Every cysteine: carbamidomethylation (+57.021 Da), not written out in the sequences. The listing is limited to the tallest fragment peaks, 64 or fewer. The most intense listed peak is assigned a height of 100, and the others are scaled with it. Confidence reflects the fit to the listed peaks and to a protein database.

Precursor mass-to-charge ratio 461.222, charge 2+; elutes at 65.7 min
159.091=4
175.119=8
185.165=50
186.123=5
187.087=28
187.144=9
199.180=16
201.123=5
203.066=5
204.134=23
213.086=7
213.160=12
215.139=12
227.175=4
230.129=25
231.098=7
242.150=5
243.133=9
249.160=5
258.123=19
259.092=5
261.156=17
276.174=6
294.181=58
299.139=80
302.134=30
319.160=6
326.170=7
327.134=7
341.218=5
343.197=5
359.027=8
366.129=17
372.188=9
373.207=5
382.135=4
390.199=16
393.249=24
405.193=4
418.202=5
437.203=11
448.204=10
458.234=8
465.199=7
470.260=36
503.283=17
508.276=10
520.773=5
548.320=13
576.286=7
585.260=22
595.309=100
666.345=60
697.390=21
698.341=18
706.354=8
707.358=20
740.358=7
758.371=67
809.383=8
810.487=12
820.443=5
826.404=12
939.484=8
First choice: YYSDVFK
Confidence: confident
Chemical formula: C45H60N8O13; Theoretical neutral mass: 920.4280 Da; Bond coverage: 5 of 6; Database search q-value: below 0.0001; Organism: Aquifex aeolicus
Peaks accounted for:
159.091=4 [n/a]
175.119=8 [n/a]
185.165=50 [n/a]
186.123=5 [n/a]
187.087=28 [n/a]
187.144=9 [n/a]
199.180=16 [n/a]
201.123=5 [n/a]
203.066=5 [n/a]
204.134=23 [n/a]
213.086=7 [n/a]
213.160=12 [n/a]
215.139=12 [n/a]
227.175=4 [n/a]
230.129=25 [n/a]
231.098=7 [n/a]
242.150=5 [n/a]
243.133=9 [n/a]
249.160=5 [n/a]
258.123=19 [n/a]
259.092=5 [n/a]
261.156=17 [n/a]
276.174=6 [n/a]
294.181=58 [y2]
299.139=80 [a2]
302.134=30 [internal SDV]
319.160=6 [n/a]
326.170=7 [n/a]
327.134=7 [b2]
341.218=5 [n/a]
343.197=5 [n/a]
359.027=8 [n/a]
366.129=17 [internal YSD]
372.188=9 [n/a]
373.207=5 [n/a]
382.135=4 [n/a]
390.199=16 [n/a]
393.249=24 [y3]
405.193=4 [n/a]
418.202=5 [n/a]
437.203=11 [n/a]
448.204=10 [n/a]
458.234=8 [n/a]
465.199=7 [internal YSDV]
470.260=36 [n/a]
503.283=17 [n/a]
508.276=10 [y4]
520.773=5 [n/a]
548.320=13 [n/a]
576.286=7 [n/a]
585.260=22 [n/a]
595.309=100 [y5]
666.345=60 [n/a]
697.390=21 [n/a]
698.341=18 [n/a]
706.354=8 [n/a]
707.358=20 [n/a]
740.358=7 [y6-H2O]
758.371=67 [y6]
809.383=8 [n/a]
810.487=12 [n/a]
820.443=5 [n/a]
826.404=12 [n/a]
939.484=8 [n/a]

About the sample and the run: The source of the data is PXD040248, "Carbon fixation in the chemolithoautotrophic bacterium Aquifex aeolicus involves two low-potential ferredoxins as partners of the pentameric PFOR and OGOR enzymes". Source species: Aquifex aeolicus. Sample conditions: strain: VF5; material: cells; medium: SME mineral medium with thiosulfate under H2/CO2; time: late exponential phase; extract: total protein extract (5% SDS), S-Trap digestion. Proteins were digested with trypsin. Instrument: Q Exactive (fragmentation by HCD).